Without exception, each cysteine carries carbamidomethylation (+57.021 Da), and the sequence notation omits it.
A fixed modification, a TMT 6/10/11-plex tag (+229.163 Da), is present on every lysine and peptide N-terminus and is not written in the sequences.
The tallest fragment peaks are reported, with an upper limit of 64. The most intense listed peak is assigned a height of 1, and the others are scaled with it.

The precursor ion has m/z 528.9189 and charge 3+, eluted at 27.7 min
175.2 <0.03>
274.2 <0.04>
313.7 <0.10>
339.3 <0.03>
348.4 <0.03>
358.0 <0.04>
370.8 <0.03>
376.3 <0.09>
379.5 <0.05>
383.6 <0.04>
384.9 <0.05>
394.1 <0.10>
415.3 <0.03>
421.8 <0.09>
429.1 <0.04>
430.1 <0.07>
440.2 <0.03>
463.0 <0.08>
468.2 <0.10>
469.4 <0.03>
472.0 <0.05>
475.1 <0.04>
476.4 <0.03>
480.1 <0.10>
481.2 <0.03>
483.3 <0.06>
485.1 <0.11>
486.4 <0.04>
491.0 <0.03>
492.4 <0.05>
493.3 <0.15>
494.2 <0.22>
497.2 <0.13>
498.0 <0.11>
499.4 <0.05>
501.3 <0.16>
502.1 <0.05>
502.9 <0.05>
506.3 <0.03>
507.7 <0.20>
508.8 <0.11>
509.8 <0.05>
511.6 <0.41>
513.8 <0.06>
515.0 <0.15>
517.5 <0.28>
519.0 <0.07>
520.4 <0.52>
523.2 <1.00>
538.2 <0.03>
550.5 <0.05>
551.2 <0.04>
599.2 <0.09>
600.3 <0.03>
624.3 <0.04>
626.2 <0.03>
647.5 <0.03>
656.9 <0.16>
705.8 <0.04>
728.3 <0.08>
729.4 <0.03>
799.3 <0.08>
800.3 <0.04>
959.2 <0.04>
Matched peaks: [(175.2, "y1 +R"), (599.2, "y4 +NFY"), (728.3, "y5 +E"), (799.3, "y6 +A"), (480.1, "y7++ +C"), (468.2, "b2 +TH"), (626.2, "b4 +GT"), (313.7, "b4++"), (394.1, "b5++ +C"), (429.1, "b6++ +A"), (494.2, "b7++ +E"), (624.3, "b9++ +NF"), (705.8, "b10++ +Y"), (440.2, "a2"), (497.2, "a3"), (523.2, "prec-H2O+++"), (469.4, "b2 M+1"), (600.3, "y4 M+1"), (729.4, "y5 M+1"), (800.3, "y6 M+1")]
Possible sequences:
- THGTCAENFYR	99%
Chemical formula: C65[13C]4H102N19[15N]O21S | Calculated mass: 1583.7354 Da | Precursor error: -0.3 ppm | Intensity explained: 38% | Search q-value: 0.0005 | Protein: Zinc finger HIT domain-containing protein 2 (ZNHIT2, Q9UHR6) | Protein positions: 37-47

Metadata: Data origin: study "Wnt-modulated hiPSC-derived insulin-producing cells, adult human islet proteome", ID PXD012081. organism=Homo sapiens. Cells and islets lysed, FASP digestion, TMT 11-plex labelling, offline basic pH reversed-phase fractionation into 12 fractions; nanoLC (Accucore C18, 2.5 h gradient) on Orbitrap Fusion with multi-notch SPS-MS3 quantification. Sample conditions: run type: fraction series; material: hiPSC-derived pancreatic endocrine cells and adult pancreatic islets (mixed in TMT pool); extract: basic pH reversed-phase peptide fraction. Protein cleavage by trypsin. Fragment spectra were generated by CID and measured on Orbitrap Fusion. Expect fragment mass errors of up to 0.5 m/z.